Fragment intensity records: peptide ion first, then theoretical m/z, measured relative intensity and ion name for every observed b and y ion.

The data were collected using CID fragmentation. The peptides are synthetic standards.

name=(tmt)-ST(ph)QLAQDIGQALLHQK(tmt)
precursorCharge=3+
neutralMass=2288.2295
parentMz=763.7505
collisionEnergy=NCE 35
Peak	M/Z	norm. int.	assignment
1	317.202	3	b1
2	321.200	16	y3++
3	376.276	53	y1
4	377.742	16	y4++
5	434.284	12	y5++
6	469.803	9	y6++
7	498.216	12	b2
8	504.334	52	y2
9	533.832	6	y7++
10	562.343	17	y8++
11	618.885	53	y9++
12	626.275	8	b3
13	641.393	100	y3
14	676.398	20	y10++
15	739.359	36	b4
16	740.428	22	y11++
17	754.477	63	y4
18	775.946	16	y12++
19	810.396	20	b5
20	832.488	17	y13++
21	867.561	27	y5
22	893.459	22	b14++
23	896.518	47	y14++
24	938.598	31	y6
25	957.488	30	b15++
26	987.025	2	y15++
27	1053.482	38	b7
28	1066.657	18	y7
29	1123.678	12	y8
30	1166.566	13	b8
31	1223.587	6	b9
32	1236.763	3	y9
33	1351.790	8	y10
34	1422.683	2	b11
35	1535.767	3	b12
36	1550.885	1	y12
37	1648.851	6	b13

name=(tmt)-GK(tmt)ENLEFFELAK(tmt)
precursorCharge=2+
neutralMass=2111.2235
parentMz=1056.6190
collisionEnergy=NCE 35
Peak	M/Z	norm. int.	assignment
1	376.276	59	y1
2	447.313	48	y2
3	560.397	48	y3
4	565.335	18	b6++
5	638.869	11	b7++
6	644.450	22	b2
7	689.440	36	y4
8	712.403	99	b8++
9	734.898	3	y10++
10	773.492	36	b3
11	776.924	100	b9++
12	833.466	36	b10++
13	836.508	33	y5
14	868.985	53	b11++
15	887.535	47	b4
16	913.527	22	y11++
17	983.576	93	y6
18	1000.619	40	b5
19	1112.619	16	y7
20	1129.662	94	b6
21	1225.703	45	y8
22	1276.730	40	b7
23	1339.746	61	y9
24	1423.799	21	b8
25	1468.788	11	y10
26	1552.841	81	b9
27	1665.925	77	b10
28	1736.962	74	b11
29	1826.046	1	y11

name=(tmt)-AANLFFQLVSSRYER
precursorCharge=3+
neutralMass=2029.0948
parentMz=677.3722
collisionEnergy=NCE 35
Peak	M/Z	norm. int.	assignment
1	301.207	3	b1
2	312.167	1	y4++
3	372.244	3	b2
4	399.199	1	y6++
5	448.733	3	y7++
6	467.225	5	y3
7	486.287	10	b3
8	505.275	3	y8++
9	569.304	4	y9++
10	599.371	30	b4
11	623.326	3	y4
12	642.838	5	y10++
13	710.358	2	y5
14	716.373	5	y11++
15	746.440	45	b5
16	772.915	4	y12++
17	782.446	13	b12++
18	797.390	5	y6
19	829.936	8	y13++
20	863.978	5	b13++
21	865.455	18	y14++
22	893.508	12	b6
23	896.458	4	y7
24	928.499	100	b14++
25	1009.543	2	y8
26	1021.567	12	b7
27	1134.651	3	b8
28	1233.719	1	b9

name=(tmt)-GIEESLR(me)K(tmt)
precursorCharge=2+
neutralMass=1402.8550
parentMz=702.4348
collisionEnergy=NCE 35
Peak	M/Z	norm. int.	assignment
1	287.192	22	b1
2	373.758	17	y4++
3	376.276	100	y1
4	400.276	32	b2
5	438.279	35	y5++
6	502.801	5	y6++
7	514.801	23	b7++
8	529.318	66	b3
9	546.393	8	y2
10	559.343	7	y7++
11	658.361	90	b4
12	659.477	33	y3
13	745.393	22	b5
14	746.509	56	y4
15	858.477	29	b6
16	875.551	54	y5
17	1004.594	30	y6
18	1028.594	41	b7
19	1117.678	11	y7

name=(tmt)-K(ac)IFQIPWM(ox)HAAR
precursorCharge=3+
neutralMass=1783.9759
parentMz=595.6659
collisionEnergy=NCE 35
Peak	M/Z	norm. int.	assignment
1	246.156	1	y2
2	257.184	3	b2++
3	301.147	1	y5++
4	317.193	15	y3
5	330.718	15	b3++
6	394.187	2	y6++
7	394.747	17	b4++
8	400.276	8	b1
9	442.713	71	y7++
10	451.289	17	b5++
11	454.252	10	y4
12	499.815	9	b6++
13	513.360	40	b2
14	563.285	1	y9++
15	601.287	6	y5
16	660.428	14	b3
17	734.902	2	b9++
18	770.421	4	b10++
19	787.367	12	y6
20	788.487	71	b4
21	805.939	5	b11++
22	884.420	100	y7
23	901.571	55	b5
24	997.504	4	y8
25	998.624	2	b6

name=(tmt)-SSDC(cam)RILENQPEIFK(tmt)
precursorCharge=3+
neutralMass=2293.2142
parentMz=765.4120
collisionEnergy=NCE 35
Peak	M/Z	norm. int.	assignment
1	317.202	2	b1
2	376.276	11	y1
3	404.234	3	b2
4	418.200	3	b5++
5	431.765	2	y5++
6	474.742	2	b6++
7	519.261	51	b3
8	523.344	13	y2
9	531.284	2	b7++
10	552.816	1	y7++
11	595.805	17	b8++
12	636.428	10	y3
13	652.827	5	b9++
14	679.292	2	b4
15	716.856	34	b10++
16	730.422	16	y10++
17	829.904	16	b12++
18	862.524	26	y5
19	886.446	8	b13++
20	888.487	100	y12++
21	959.980	6	b14++
22	989.517	4	y14++
23	990.582	2	y6
24	1061.561	8	b7
25	1104.625	8	y7
26	1190.604	1	b8
27	1233.668	2	y8
28	1304.647	2	b9
29	1432.705	2	b10

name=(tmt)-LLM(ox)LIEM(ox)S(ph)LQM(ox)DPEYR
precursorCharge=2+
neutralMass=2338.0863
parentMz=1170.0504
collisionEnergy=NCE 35
Peak	M/Z	norm. int.	assignment
1	338.182	9	y2
2	343.254	4	b1
3	456.338	7	b2
4	564.278	100	y4
5	603.374	11	b3
6	617.744	2	y9++
7	679.305	7	y5
8	691.262	2	y10++
9	716.458	13	b4
10	755.783	2	y11++
11	812.325	3	y12++
12	826.340	8	y6
13	829.542	16	b5
14	868.867	6	y13++
15	942.385	7	y14++
16	954.399	18	y7
17	958.584	18	b6
18	998.927	7	y15++
19	1067.483	64	y8
20	1105.620	41	b7
21	1234.481	3	y9
22	1272.618	4	b8
23	1381.516	6	y10
24	1385.702	3	b9
25	1510.559	1	y11
26	1513.761	6	b10
27	1623.643	2	y12
28	1660.796	6	b11
29	1736.727	2	y13
30	1775.823	22	b12
31	1883.762	2	y14

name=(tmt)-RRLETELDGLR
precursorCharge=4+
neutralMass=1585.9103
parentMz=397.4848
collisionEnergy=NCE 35
Peak	M/Z	norm. int.	assignment
1	175.119	7	y1
2	230.629	8	y4++
3	262.171	14	b4+++
4	271.690	1	b2++
5	287.171	4	y5++
6	288.203	4	y2
7	295.854	6	b5+++
8	328.232	2	b3++
9	338.868	100	b6+++
10	345.224	35	y3
11	376.563	74	b7+++
12	386.271	12	b1
13	392.753	7	b4++
14	414.905	69	b8+++
15	433.912	8	b9+++
16	443.277	6	b5++
17	460.251	58	y4
18	471.607	3	b10+++
19	507.798	36	b6++
20	542.372	1	b2
21	564.340	19	b7++
22	573.336	9	y5
23	650.365	6	b9++
24	803.426	1	y7

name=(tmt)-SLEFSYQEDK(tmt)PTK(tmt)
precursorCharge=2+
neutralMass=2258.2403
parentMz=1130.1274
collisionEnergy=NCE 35
Peak	M/Z	norm. int.	assignment
1	376.276	6	y1
2	430.286	2	b2
3	477.323	1	y2
4	559.329	13	b3
5	574.376	16	y3
6	706.397	8	b4
7	733.916	1	y8++
8	777.432	4	y9++
9	793.429	8	b5
10	843.443	4	b10++
11	850.967	5	y10++
12	891.969	2	b11++
13	915.488	2	y11++
14	931.634	100	y4
15	942.493	4	b12++
16	956.493	6	b6
17	972.030	6	y12++
18	1046.661	10	y5
19	1084.551	9	b7
20	1175.704	6	y6
21	1213.594	9	b8
22	1303.762	5	y7
23	1328.621	80	b9
24	1466.826	4	y8
25	1553.858	6	y9
26	1685.879	10	b10
27	1700.926	6	y10
28	1829.969	2	y11
29	1883.979	2	b12
30	1943.053	1	y12

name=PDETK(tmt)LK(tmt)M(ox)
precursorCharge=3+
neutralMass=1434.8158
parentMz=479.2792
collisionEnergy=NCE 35
Peak	M/Z	norm. int.	assignment
1	166.053	16	y1
2	213.087	16	b2
3	318.701	3	y3++
4	342.130	16	b3
5	400.721	53	b5++
6	443.177	39	b4
7	457.263	49	b6++
8	497.330	17	y4++
9	523.311	29	y2
10	547.854	36	y5++
11	612.375	51	y6++
12	635.892	100	b7++
13	636.395	84	y3
14	669.889	31	y7++
15	800.435	4	b5